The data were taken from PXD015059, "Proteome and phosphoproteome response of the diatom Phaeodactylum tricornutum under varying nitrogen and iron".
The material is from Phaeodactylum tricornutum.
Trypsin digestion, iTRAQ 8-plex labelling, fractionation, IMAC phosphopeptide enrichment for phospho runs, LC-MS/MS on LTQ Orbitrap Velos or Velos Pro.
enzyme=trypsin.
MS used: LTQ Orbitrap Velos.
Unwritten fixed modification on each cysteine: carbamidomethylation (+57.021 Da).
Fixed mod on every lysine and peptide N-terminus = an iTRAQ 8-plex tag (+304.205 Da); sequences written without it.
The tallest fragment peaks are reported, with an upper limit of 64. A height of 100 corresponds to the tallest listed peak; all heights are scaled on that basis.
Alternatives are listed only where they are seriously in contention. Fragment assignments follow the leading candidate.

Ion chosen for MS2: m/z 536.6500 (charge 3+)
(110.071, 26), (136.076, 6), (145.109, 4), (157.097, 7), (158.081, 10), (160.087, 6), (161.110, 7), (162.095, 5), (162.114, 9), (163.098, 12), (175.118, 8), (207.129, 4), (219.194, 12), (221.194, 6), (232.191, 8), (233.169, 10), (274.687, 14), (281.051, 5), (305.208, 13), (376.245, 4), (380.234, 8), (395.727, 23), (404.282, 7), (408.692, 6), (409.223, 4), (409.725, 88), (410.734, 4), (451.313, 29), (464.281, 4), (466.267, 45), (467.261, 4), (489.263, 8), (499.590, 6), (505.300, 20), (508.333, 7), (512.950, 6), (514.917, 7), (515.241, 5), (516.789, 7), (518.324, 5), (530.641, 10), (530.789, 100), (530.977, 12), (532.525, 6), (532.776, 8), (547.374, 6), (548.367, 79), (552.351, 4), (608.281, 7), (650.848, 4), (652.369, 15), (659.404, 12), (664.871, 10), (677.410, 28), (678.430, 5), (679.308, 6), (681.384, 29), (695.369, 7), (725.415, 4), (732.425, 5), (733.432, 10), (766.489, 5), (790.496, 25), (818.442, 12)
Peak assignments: 451.313 is y1 +K, 548.367 is y2 +P, 274.687 is y2^2, 677.410 is y3 +E, 790.496 is y4 +I, 464.281 is y5^2 +H, 404.282 is b1 +V, 518.324 is b2 +N, 681.384 is b3 +Y, 818.442 is b4 +H, 409.725 is b4^2, 466.267 is b5^2 +I, 530.789 is b6^2 +E, 659.404 is y3-H2O, 530.641 is parent-H2O^3, 530.977 is parent-NH3^3, 110.071 is H immonium, 136.076 is Y immonium
Peptide call: VNYHIEPK
Confidence: near certain
Share of listed intensity explained: 61%
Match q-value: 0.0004
From protein: Uncharacterized protein (PHATRDRAFT_25067, B7FR38)
Residues: 105-112
Protein's organism: Phaeodactylum tricornutum
Residues the ladder does not order: none